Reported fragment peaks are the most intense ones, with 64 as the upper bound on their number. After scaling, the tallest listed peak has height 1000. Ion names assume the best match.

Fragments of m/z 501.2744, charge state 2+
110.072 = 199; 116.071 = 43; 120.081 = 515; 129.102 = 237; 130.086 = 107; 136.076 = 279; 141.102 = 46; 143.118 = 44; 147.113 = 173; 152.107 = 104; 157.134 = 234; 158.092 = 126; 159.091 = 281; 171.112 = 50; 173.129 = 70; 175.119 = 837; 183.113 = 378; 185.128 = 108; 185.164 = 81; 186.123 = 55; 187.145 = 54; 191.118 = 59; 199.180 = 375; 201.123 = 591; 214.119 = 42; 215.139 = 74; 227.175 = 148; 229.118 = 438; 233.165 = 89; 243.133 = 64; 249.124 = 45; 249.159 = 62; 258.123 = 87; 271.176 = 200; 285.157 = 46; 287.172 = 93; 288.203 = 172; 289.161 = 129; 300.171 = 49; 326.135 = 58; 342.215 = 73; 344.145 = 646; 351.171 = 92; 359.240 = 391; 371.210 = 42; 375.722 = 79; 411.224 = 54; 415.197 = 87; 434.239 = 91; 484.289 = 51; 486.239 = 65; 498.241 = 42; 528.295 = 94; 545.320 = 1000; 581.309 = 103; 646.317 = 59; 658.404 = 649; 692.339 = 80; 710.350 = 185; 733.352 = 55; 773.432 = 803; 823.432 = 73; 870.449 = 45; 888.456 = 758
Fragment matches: int AL-CO (157.134) | y1-NH3 (158.092) | imm(W) (159.091) | y1 (175.119) | int AL (185.128) | a2 (201.123) | b2 (229.118) | int WA (258.123) | y2-NH3 (271.176) | y2 (288.203) | int LW (300.171) | b3-H2O (326.135) | y3-NH3 (342.215) | b3 (344.145) | y3 (359.240) | int LWA (371.210) | int DLW (415.197) | int LWAL (484.289) | y4-NH3 (528.295) | y4 (545.320) | y5 (658.404) | y6 (773.432) | y7-H2O (870.449) | y7 (888.456)
Best hit: LDDLWALR [0.99]
Mods: none
Elemental formula: C46H72N12O13
Error: +0.1 ppm
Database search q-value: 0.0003
Precursor neutral mass: 1000.534 Da
Order not shown by the fragments: none

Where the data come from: Organisms in this study: Spodoptera frugiperda and Trichoplusia ni. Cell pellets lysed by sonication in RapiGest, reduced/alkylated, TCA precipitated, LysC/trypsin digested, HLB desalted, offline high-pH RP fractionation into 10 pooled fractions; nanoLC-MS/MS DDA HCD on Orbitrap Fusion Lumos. Sample details: strain: Sf21; material: cells; extract: tryptic peptides, high pH reversed-phase prefractionated; method: MaxQuant Andromeda peak list, HCD FTMS. The peptides come from proteins digested with trypsin. The peak lists were processed by MaxQuant, which moves fragments of known charge to their 1+ m/z.